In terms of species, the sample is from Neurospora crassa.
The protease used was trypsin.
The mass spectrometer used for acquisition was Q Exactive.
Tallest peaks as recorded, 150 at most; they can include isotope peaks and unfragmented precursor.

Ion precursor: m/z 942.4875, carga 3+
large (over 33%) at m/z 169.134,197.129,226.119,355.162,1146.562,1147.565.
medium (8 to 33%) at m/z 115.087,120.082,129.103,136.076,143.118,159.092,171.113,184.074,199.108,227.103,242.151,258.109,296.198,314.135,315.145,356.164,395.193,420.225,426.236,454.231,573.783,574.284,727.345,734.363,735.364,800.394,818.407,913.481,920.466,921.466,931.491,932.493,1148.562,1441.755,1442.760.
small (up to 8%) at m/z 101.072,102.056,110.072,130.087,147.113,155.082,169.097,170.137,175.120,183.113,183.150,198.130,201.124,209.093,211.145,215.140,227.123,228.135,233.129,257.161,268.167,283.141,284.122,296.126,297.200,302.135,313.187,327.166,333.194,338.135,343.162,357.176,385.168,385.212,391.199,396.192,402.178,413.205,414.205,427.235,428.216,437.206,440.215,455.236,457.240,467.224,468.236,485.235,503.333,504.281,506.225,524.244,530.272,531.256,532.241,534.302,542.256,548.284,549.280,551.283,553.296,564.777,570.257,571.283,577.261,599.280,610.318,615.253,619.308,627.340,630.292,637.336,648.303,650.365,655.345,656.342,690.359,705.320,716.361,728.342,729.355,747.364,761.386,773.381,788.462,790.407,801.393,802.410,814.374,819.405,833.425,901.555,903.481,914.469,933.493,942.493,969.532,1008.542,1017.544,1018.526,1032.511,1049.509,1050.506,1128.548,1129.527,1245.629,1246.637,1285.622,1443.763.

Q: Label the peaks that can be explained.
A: 147.113 y1 | 333.194 y2 | 420.225 y3 | 548.284 y4 | 734.363 y5 | 833.425 y6 | 920.466 y7 | 1049.509 y8 | 1146.562 y9 | 573.783 y9(2+) | 1245.629 y10 | 1441.755 y12 | 171.113 b2 | 242.151 b3 | 313.187 b4 | 428.216 b5 | 485.235 b6 | 542.256 b7 | 655.345 b8 | 818.407 b9 | 931.491 b10 | 129.103 y1-H2O | 130.087 y1-NH3 | 530.272 y4-H2O | 531.256 y4-NH3 | 716.361 y5-H2O | 1128.548 y9-H2O | 1129.527 y9-NH3 | 564.777 y9-H2O(2+) | 467.224 b6-H2O | 524.244 b7-H2O | 637.336 b8-H2O | 800.394 b9-H2O | 913.481 b10-H2O | 143.118 a2 | 457.240 a6 | 790.407 a9 | 942.493 precursor(3+) | 228.135 int GGL | 258.109 int AAD | 296.126 int PES-H2O | 296.198 int VPV | 314.135 int PES | 343.162 int DGGL | 355.162 int PQE | 357.176 int QEV | 391.199 int GGLY | 402.178 int WQS | 413.205 int VPES | 454.231 int PQEV | 551.283 int PQEVP | 599.280 int PESVW | 727.345 int PESVWQ | 101.072 imm Q | 102.056 imm E | 136.076 imm Y | 159.092 imm W | 297.200 int VPV isotope | 356.164 int PQE isotope | 414.205 int VPES isotope | 455.236 int PQEV isotope | 574.284 y9(2+) isotope | 728.342 int PESVWQ isotope | 735.364 y5 isotope | 801.393 b9-H2O isotope | 819.405 b9 isotope | 921.466 y7 isotope | 932.493 b10 isotope | 933.493 b10 2nd isotope | 1050.506 y8 isotope | 1147.565 y9 isotope | 1148.562 y9 2nd isotope | 1246.637 y10 isotope | 1442.760 y12 isotope | 1443.763 y12 2nd isotope

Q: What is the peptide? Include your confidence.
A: GLAADGGLYIPQEVPVVPESVWQSWK
Certainty: secure

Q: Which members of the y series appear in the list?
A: y1, y2, y3, y4, y5, y6, y7, y8, y9, y10 and y12.

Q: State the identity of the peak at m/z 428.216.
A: The m/z 428.216 peak is b5, meaning the first 5 residues (GLAAD), charge 1+.

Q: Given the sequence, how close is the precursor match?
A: Referenced to the computed m/z of 942.4885, the error is -1.0 ppm.